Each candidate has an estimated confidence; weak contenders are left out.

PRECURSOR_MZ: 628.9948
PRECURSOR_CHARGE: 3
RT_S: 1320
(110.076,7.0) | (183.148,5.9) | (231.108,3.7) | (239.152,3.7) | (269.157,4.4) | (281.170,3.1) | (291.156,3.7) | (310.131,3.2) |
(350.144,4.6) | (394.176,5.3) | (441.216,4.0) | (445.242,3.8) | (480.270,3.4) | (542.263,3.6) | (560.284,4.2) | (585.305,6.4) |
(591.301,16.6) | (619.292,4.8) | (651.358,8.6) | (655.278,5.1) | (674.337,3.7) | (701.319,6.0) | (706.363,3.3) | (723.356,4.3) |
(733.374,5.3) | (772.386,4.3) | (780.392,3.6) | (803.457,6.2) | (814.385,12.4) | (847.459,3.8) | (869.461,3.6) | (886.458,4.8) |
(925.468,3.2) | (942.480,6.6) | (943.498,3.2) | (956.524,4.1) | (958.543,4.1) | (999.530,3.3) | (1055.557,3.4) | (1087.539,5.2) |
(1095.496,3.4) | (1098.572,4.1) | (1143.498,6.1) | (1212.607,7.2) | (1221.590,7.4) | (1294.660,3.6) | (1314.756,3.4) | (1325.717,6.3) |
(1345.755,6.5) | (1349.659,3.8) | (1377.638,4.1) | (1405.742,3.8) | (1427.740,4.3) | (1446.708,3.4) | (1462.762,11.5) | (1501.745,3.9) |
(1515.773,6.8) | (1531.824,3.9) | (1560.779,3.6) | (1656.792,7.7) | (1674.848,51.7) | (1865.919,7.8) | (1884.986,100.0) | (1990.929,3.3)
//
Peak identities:
* 269.16 = y2 +HL
* 441.22 = y4 +DG
* 701.32 = y6 +EM
* 814.39 = y7 +L
* 942.48 = y8 +K
* 1098.57 = y10 +GV
* 1212.61 = y11 +N
* 1325.72 = y12 +L
* 1462.76 = y13 +H
* 1674.85 = y15 +PD
* 886.46 = y16^2+ +P
* 591.30 = y16^3+
* 560.28 = b5
* 943.50 = b9
* 780.39 = b14^2+
* 723.36 = y13-17^2+
* 1560.78 = y14-17
* 1656.79 = y15-18
* 542.26 = b5-18
* 925.47 = b9-18
* 1427.74 = b13-17
* 183.15 = a2
* 1884.99 = p
* 350.14 = int(PDH)
* 674.34 = int(PPDHLN)
ID: LPPDHLNGVKLEMDGHL 99%
Modifications: none | Mass error: +3.3 ppm | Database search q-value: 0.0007 | Protein match: 45 kDa calcium-binding protein (SDF4, Q9BRK5) | Taxon: Homo sapiens | Observed mass: 1883.963 Da | Order not fixed by the main ion series: P3-D4, G8-V9, E12-M13, H16-L17

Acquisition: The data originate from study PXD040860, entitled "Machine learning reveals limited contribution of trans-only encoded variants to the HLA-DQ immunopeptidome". Species of origin: Homo sapiens. Recorded for this sample: run type: fraction series; strain: IHW09063; material: HLA-homozygous B lymphoblastoid cells; medium: RPMI with 15% fetal bovine serum and sodium pyruvate; extract: HLA-DQ-bound peptides (SPVL3 antibody affinity eluate); fraction: RP-HPLC fraction 21. Digestion protocol: none (no protease). The peptides were measured on TripleTOF 5600.